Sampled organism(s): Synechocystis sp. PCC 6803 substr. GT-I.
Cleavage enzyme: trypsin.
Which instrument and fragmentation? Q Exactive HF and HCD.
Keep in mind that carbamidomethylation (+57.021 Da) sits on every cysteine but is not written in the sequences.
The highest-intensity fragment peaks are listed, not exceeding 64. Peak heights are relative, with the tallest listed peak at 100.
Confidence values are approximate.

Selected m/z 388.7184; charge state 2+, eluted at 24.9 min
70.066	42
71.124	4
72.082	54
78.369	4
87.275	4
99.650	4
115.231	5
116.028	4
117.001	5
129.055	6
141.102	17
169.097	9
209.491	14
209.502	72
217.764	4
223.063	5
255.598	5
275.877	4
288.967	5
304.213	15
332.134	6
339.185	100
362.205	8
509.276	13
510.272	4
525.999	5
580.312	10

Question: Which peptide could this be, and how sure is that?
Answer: VPAFSAGK - firm

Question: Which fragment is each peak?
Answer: [(339.185, "y_7^2"), (72.082, "immonium V"), (70.066, "immonium P"), (141.102, "PA-CO internal"), (509.276, "y_5"), (580.312, "y_6"), (169.097, "PA internal"), (362.205, "y_4")]

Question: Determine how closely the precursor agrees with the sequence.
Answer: The error is -0.8 ppm, given a calculated m/z of 388.7187.

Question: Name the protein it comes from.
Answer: DNA-binding protein HU (hup, P73418), residues 82 to 89.